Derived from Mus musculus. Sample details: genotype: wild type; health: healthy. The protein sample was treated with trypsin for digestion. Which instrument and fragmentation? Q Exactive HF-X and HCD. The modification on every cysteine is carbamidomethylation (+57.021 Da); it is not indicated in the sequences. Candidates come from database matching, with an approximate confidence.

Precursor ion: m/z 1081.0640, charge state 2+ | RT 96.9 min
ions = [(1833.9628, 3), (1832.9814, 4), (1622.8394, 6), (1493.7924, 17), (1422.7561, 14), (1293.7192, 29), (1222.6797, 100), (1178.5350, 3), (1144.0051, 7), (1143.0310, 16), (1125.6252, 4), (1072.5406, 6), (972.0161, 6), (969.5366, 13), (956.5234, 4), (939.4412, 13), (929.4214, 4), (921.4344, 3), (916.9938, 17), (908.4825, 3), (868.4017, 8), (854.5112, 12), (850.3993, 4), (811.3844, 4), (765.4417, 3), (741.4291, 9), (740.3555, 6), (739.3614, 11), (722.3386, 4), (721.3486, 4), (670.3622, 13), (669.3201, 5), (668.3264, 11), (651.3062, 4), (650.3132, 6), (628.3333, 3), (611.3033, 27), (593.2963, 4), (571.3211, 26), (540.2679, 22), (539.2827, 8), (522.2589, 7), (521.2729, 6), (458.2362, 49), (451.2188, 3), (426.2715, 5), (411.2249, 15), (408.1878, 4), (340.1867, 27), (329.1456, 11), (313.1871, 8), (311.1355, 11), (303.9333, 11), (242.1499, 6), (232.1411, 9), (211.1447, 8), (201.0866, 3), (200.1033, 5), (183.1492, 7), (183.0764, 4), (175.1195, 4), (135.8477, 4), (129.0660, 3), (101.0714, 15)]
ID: EAQPLEAEAPGVDLGILPEGR, 99%
Mass error: +3.3 ppm
Explained intensity: 83%
Cleavages seen: 15 of 20
Protein: Protein Niban 1 (Niban1, Q3UW53)
Species: Mus musculus
Stretches of unproven order: E1-A2, P4-L5, G11-V12, G15-I16, P18-E19
Labelled peaks: 175.1195 = y1; 232.1411 = y2; 458.2362 = y4; 571.3211 = y5; 741.4291 = y7; 854.5112 = y8; 969.5366 = y9; 1125.6252 = y11; 1222.6797 = y12; 1293.7192 = y13; 1422.7561 = y14; 1493.7924 = y15; 1622.8394 = y16; 1832.9814 = y18; 916.9938 = y18^2; 201.0866 = b2; 329.1456 = b3; 539.2827 = b5; 668.3264 = b6; 739.3614 = b7; 868.4017 = b8; 939.4412 = b9; 908.4825 = y18-NH3^2; 972.0161 = y19-H2O^2; 183.0764 = b2-H2O; 311.1355 = b3-H2O; 408.1878 = b4-H2O; 521.2729 = b5-H2O; 522.2589 = b5-NH3; 650.3132 = b6-H2O; 651.3062 = b6-NH3; 721.3486 = b7-H2O; 722.3386 = b7-NH3; 850.3993 = b8-H2O; 921.4344 = b9-H2O; 1072.5406 = parent-NH3^2; 183.1492 = int. PL-CO; 200.1033 = int. AQ; 211.1447 = int. PL; 340.1867 = int. PLE; 411.2249 = int. PLEA; 540.2679 = int. PLEAE; 611.3033 = int. PLEAEA; 101.0714 = imm(Q)